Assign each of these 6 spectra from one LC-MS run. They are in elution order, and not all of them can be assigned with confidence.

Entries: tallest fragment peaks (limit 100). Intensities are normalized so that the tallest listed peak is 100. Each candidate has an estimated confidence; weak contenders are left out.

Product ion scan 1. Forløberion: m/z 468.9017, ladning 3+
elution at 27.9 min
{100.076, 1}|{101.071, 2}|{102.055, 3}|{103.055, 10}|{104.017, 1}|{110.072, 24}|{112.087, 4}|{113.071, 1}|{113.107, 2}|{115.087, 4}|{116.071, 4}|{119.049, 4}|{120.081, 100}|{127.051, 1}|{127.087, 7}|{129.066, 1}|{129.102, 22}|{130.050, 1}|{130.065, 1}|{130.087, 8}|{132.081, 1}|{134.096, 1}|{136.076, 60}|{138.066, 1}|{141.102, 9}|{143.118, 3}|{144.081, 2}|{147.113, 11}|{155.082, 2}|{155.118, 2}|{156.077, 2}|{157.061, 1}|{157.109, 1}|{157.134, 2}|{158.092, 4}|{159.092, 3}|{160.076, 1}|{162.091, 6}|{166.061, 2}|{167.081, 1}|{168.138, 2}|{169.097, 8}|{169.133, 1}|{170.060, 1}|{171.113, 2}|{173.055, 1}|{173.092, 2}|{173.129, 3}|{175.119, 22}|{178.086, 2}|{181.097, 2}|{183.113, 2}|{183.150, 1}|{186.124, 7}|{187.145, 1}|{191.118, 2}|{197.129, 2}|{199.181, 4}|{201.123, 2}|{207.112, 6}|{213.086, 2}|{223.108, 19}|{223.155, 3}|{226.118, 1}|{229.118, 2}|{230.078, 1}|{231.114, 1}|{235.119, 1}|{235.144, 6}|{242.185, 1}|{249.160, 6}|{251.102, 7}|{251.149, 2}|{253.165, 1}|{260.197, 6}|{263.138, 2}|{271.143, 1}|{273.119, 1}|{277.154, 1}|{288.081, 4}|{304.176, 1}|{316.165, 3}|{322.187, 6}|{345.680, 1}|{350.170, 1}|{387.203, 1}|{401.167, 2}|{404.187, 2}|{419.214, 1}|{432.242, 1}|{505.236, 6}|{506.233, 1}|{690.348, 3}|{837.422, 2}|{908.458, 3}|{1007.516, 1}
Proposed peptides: {"FSYVAFK(cam)TNDR": 0.75, "another sequence or form": 0.25}
Ions assigned: 175.119 [y1 +R], 404.187 [y3 +ND], 505.236 [y4 +T], 690.348 [y5 +K(cam)], 345.680 [y5++], 837.422 [y6 +F], 419.214 [y6++], 908.458 [y7 +A], 157.109 [y1-H2O], 158.092 [y1-NH3], 273.119 [y2-NH3], 207.112 [a2], 143.118 [internal-VA-CO], 171.113 [internal-VA], 223.108 [internal-SY-CO], 230.078 [internal-ND], 235.144 [internal-YV-CO], 251.102 [internal-SY], 263.138 [internal-YV], 350.170 [internal-SYV], 112.087 [imm R-NH3], 120.081 [imm F], 136.076 [imm Y]

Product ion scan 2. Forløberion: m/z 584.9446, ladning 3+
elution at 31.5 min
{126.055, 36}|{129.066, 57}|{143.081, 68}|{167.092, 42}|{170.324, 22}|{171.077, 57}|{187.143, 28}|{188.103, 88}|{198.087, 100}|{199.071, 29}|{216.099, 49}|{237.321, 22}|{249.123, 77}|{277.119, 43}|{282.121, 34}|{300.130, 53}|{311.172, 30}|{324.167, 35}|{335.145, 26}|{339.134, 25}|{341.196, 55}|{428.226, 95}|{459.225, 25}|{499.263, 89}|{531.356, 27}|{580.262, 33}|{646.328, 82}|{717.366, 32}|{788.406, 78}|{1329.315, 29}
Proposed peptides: {"NTIFESGTDAAFASH(cam)K": 0.30, "NTIFESGTDAAFASHK(cam)": 0.10, "another sequence or form": 0.60}
Same sequence; the site is what is uncertain.
Ions assigned (top candidate): 341.196 [y2 +H(cam)K], 428.226 [y3 +S], 499.263 [y4 +A], 646.328 [y5 +F], 717.366 [y6 +A], 788.406 [y7 +A], 216.099 [b2 +NT], 324.167 [y2-NH3], 198.087 [b2-H2O], 199.071 [b2-NH3], 311.172 [b3-H2O], 459.225 [b4-NH3], 188.103 [a2], 143.081 [internal-AA], 249.123 [internal-FE-CO], 277.119 [internal-FE], 282.121 [internal-SH(cam)]

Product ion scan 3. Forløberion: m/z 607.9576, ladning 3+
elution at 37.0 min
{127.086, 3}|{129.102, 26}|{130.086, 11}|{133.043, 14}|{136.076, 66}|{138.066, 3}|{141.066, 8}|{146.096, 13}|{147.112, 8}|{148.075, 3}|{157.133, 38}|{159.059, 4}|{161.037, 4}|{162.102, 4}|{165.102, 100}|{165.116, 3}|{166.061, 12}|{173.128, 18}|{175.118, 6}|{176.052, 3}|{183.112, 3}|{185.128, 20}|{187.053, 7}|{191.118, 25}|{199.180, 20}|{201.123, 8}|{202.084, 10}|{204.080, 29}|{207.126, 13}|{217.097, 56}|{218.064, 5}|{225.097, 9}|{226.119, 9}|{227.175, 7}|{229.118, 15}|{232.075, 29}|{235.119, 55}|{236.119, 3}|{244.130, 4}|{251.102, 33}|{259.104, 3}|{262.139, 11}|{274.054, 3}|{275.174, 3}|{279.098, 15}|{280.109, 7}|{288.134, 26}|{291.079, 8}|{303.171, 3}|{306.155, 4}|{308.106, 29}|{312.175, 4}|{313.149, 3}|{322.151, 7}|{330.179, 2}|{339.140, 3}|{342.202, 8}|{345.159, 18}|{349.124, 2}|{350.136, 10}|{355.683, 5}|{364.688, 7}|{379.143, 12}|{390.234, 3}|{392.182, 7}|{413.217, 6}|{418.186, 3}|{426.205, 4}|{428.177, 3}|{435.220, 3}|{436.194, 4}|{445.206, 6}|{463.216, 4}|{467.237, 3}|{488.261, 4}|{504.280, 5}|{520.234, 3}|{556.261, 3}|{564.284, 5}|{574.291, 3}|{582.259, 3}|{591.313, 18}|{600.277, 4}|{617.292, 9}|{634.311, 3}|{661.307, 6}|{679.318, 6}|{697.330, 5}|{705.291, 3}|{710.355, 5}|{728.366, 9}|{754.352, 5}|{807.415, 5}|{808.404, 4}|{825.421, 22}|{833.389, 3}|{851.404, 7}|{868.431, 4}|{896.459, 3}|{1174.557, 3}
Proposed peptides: unassigned

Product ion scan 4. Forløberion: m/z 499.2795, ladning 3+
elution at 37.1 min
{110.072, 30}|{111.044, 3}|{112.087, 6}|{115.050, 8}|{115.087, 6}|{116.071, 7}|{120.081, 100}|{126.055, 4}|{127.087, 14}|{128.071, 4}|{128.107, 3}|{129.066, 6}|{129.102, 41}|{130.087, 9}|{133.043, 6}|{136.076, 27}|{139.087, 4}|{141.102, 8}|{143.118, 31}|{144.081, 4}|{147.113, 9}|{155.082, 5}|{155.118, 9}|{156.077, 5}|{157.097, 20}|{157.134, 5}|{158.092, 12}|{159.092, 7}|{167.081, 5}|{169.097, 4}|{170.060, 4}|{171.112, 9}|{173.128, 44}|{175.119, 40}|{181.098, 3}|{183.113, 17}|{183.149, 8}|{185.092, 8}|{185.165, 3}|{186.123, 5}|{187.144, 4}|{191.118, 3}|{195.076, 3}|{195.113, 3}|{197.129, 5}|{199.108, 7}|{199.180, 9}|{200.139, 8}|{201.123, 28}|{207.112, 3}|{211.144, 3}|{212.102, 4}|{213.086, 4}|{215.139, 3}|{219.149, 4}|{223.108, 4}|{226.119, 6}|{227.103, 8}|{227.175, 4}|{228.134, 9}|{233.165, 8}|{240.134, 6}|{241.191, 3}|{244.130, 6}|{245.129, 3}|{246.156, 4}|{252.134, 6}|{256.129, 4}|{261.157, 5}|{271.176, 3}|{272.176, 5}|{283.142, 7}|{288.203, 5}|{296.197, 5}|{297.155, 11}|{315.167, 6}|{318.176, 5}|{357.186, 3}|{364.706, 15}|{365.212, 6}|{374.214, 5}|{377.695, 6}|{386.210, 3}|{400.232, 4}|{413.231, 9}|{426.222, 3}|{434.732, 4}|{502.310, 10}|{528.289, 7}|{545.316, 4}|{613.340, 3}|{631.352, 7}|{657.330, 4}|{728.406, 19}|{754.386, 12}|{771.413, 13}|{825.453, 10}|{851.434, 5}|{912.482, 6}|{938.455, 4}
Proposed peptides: no reliable match

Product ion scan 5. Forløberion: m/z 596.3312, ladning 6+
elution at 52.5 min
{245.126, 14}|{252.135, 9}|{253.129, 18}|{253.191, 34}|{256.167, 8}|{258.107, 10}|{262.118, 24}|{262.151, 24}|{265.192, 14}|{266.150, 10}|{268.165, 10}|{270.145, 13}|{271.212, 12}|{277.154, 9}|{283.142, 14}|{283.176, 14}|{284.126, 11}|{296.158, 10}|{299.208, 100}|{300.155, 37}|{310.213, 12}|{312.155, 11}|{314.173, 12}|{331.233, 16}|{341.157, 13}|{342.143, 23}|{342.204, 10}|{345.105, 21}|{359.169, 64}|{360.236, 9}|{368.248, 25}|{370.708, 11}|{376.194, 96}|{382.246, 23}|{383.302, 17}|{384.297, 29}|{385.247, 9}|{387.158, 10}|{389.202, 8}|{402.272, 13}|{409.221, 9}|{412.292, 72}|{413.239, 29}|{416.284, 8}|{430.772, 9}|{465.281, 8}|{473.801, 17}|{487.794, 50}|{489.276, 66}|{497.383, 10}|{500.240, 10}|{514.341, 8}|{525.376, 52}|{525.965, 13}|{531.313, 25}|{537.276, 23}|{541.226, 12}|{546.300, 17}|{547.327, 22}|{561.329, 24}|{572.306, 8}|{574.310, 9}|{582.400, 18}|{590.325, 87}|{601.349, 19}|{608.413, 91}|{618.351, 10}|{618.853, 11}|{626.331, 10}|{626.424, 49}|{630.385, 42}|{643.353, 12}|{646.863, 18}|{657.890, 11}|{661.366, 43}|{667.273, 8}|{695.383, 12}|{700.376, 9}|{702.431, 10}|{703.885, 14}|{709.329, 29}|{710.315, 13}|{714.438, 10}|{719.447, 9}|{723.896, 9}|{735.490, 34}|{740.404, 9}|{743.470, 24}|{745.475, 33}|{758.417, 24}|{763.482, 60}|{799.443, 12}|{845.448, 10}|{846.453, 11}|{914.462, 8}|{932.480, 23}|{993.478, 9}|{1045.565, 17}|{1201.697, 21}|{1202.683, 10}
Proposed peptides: unidentified

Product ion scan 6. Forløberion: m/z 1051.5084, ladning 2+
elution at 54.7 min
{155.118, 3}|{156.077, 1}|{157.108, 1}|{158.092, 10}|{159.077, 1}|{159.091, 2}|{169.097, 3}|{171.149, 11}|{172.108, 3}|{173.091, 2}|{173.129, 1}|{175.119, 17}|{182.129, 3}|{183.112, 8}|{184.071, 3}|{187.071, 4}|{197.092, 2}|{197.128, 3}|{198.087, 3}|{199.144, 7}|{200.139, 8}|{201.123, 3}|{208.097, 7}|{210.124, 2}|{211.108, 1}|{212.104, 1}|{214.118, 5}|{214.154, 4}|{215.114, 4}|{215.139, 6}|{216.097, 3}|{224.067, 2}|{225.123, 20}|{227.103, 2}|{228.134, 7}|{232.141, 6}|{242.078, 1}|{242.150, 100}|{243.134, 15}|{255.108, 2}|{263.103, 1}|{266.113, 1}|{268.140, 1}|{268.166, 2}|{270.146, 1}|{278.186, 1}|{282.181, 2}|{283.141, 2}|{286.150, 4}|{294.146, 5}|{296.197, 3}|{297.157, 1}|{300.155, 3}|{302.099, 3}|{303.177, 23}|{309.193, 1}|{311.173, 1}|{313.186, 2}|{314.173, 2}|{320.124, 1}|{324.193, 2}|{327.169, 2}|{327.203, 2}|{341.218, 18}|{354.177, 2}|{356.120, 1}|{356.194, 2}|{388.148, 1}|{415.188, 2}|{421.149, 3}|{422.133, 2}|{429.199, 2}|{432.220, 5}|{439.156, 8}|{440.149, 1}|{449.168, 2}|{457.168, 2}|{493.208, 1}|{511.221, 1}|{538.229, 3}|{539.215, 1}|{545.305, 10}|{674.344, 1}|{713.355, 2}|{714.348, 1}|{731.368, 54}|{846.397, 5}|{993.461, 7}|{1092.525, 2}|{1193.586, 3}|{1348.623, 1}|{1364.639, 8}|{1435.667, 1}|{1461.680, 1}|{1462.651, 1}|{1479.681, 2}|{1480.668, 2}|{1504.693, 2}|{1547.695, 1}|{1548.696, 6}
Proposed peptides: {"LEDIVPSSHNC(pam)DVPHVNR": 0.35, "another sequence or form": 0.65}
Ions assigned: 175.119 [y1 +R], 1348.623 [y11], 1435.667 [y12 +S], 243.134 [b2 +LE], 1092.525 [b10], 1480.668 [b13 +C(pam)DV], 157.108 [y1-H2O], 158.092 [y1-NH3], 993.461 [y8-NH3], 225.123 [b2-H2O], 1462.651 [b13-H2O], 215.139 [a2]

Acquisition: The protease here was trypsin. How were the ions fragmented? By HCD.